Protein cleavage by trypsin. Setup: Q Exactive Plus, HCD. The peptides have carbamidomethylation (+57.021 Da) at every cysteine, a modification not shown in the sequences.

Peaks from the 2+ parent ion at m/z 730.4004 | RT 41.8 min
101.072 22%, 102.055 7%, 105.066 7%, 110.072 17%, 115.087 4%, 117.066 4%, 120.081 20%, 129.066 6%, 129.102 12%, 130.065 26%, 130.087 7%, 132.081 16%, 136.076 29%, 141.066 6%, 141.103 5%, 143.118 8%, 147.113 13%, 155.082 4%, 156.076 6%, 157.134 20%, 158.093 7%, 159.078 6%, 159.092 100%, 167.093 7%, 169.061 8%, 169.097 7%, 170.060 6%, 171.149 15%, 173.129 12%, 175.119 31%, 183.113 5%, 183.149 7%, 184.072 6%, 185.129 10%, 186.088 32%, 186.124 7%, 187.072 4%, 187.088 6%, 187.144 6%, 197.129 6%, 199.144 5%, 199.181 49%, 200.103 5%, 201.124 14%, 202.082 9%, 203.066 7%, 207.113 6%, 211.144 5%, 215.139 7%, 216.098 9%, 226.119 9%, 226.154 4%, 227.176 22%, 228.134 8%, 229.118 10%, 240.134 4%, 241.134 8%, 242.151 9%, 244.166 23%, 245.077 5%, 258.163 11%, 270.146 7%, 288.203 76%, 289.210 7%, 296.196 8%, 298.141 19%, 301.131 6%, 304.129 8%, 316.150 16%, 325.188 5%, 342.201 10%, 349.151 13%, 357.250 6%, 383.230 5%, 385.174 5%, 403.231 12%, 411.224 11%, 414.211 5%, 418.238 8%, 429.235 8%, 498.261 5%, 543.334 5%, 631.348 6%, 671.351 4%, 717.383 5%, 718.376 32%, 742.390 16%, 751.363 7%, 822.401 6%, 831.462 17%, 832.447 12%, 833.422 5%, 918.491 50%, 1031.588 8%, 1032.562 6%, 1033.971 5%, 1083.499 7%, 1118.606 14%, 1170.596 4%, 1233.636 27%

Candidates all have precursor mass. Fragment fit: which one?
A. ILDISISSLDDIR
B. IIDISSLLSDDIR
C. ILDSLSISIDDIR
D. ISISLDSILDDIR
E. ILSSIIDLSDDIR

Chosen: C (ILDSLSISIDDIR).

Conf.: confident, 99%
Fragment ions:
175.119 → y1
288.203 → y2
403.231 → y3
631.348 → y5
718.376 → y6
831.462 → y7
918.491 → y8
1118.606 → y10
1233.636 → y11
227.176 → b2
342.201 → b3
429.235 → b4
158.093 → y1-NH3
411.224 → b4-H2O
199.181 → a2
298.141 → LDS-H2O internal
316.150 → LDS internal